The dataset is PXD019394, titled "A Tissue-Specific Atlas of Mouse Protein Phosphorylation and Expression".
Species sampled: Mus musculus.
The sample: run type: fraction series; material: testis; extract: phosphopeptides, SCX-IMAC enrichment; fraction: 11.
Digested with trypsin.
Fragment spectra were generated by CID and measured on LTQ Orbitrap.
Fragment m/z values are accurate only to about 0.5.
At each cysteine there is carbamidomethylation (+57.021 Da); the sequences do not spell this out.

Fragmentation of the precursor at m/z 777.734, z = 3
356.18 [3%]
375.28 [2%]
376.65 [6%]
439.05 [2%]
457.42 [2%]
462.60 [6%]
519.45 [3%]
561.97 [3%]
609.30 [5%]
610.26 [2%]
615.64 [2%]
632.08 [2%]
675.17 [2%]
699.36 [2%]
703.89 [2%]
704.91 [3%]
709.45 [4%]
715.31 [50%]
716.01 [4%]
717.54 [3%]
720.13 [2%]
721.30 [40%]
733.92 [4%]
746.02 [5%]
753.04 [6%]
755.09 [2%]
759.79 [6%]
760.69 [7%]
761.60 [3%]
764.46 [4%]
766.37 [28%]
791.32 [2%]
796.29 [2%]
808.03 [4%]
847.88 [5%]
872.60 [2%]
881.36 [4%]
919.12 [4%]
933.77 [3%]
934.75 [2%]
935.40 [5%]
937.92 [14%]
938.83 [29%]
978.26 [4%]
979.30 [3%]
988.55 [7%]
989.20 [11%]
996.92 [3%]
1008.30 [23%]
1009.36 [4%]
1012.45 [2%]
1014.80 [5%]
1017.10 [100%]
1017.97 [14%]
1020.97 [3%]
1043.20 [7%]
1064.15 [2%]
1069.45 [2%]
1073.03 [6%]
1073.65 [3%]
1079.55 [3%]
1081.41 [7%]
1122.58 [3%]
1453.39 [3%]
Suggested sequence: GLQGTNQQLEEALKQLFEER
Match confidence: very likely
Runners-up: none found
Modified residues: none | Calculated mass: 2330.1866 Da | Explained intensity: 49% | From protein: Guanosine-3',5'-bis(diphosphate) 3'-pyrophosphohydrolase MESH1 (Hddc3, Q9D114) | Position in protein: 156-175 | Neutral mass: 2330.180 Da | Stretches of unproven order: G1-L2, N6-Q7, Q8-E10, E11-E18, E19-R20
Peak labels: 1017.10: y17++, 715.31: y18-H2O+++, 721.30: y18+++, 1008.30: y17-H2O++, 937.92: y15++, 988.55: y16++, 1014.80: b18++, 356.18: b4+, 699.36: b7+, 632.08: y10++, 1069.45: b10+